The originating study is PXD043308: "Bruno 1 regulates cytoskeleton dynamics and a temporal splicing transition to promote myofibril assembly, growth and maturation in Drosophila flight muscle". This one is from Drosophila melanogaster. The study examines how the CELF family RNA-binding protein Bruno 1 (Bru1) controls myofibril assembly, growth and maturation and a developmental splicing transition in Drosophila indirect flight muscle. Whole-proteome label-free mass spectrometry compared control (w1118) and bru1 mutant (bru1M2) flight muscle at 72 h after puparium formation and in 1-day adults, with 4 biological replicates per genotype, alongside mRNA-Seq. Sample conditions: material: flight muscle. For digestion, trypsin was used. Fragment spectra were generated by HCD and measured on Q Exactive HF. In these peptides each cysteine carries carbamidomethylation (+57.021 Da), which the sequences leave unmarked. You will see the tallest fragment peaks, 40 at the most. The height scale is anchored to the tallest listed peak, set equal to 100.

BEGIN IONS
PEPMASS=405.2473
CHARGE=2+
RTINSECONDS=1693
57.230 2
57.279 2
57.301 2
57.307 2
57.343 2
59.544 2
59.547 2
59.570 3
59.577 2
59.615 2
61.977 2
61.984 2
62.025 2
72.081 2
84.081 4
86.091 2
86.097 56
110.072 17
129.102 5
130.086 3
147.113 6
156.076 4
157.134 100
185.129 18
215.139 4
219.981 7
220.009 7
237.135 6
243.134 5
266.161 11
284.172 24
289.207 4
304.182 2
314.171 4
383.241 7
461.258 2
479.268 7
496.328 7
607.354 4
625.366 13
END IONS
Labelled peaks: y1 at 147.113 | y2 at 284.172 | y3 at 383.241 | y4 at 496.328 | y5 at 625.366 | b2 at 185.129 | b3 at 314.171 | y1-18 at 129.102 | y1-17 at 130.086 | y2-18 at 266.161 | y5-18 at 607.354 | y5-18^2 at 304.182 | a2 at 157.134 | internal-IE-28 at 215.139 | internal-VH at 237.135 | internal-IE at 243.134 | V immonium at 72.081 | K-17 immonium at 84.081 | L/I immonium at 86.097 | H immonium at 110.072
Suggested sequence: AIELVHK
Estimated confidence: firm, 99%
Error: -0.8 ppm
Explained intensity: 84%
Cleavages seen: 5 of 6
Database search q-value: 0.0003
Species: Drosophila melanogaster
Order not fixed by the main ion series: A1-I2